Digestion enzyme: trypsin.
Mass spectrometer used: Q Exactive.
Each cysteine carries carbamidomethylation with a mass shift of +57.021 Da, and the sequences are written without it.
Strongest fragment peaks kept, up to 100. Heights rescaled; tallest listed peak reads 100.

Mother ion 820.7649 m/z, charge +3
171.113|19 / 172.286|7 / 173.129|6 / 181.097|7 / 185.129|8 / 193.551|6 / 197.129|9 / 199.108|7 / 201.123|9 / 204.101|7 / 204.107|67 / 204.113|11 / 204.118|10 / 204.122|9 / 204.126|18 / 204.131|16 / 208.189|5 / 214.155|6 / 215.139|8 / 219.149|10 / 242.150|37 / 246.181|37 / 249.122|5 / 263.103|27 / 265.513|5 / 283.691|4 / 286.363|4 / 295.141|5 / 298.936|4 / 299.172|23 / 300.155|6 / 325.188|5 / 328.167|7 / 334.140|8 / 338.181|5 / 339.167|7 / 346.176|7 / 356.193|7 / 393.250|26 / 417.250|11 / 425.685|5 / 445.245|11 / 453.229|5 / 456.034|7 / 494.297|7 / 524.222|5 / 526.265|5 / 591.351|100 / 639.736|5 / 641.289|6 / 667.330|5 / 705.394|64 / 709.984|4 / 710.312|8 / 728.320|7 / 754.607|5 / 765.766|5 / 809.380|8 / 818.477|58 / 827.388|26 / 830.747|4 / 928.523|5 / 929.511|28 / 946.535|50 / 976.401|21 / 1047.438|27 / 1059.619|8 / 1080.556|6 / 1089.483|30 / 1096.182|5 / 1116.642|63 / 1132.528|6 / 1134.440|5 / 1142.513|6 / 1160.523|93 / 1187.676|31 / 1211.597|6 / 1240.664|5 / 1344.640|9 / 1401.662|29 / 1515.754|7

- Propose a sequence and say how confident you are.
  ISDTHSSVFDALAGIQLNPTFVK
Probability correct: 0.99
Other possibilities: none

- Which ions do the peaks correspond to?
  [(171.113, "internal GI"), (173.129, "a2"), (181.097, "internal PT-H2O"), (185.129, "internal AL"), (197.129, "y3 2+"), (199.108, "internal PT"), (201.123, "b2"), (214.155, "internal IQ-CO"), (242.150, "internal IQ"), (246.181, "y2"), (249.122, "internal TF"), (263.103, "internal FD"), (299.172, "internal GIQ"), (300.155, "internal DAL"), (325.188, "internal LNP"), (328.167, "internal PTF-H2O"), (334.140, "internal FDA"), (346.176, "internal PTF"), (356.193, "internal QLN"), (393.250, "y3"), (445.245, "internal PTFV"), (494.297, "y4"), (591.351, "y5"), (641.289, "b6"), (705.394, "y6"), (710.312, "b7-H2O"), (728.320, "b7"), (809.380, "b8-H2O"), (818.477, "y7"), (827.388, "b8"), (928.523, "y8-H2O"), (929.511, "y8-NH3"), (946.535, "y8"), (1059.619, "y9"), (1089.483, "b10"), (1116.642, "y10"), (1132.528, "a11"), (1142.513, "b11-H2O"), (1160.523, "b11"), (1187.676, "y11"), (1344.640, "b13"), (1401.662, "b14")]

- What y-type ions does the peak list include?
  y2, y3, y4, y5, y6, y7, y8, y9, y10 and y11.

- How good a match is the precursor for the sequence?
  Error +1.3 ppm vs. calculated m/z 820.7638.

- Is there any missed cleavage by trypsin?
  The peptide contains none.

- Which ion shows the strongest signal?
  The ion observed at m/z 591.351 is y5. It represents the last 5 residues (PTFVK), charge 1+.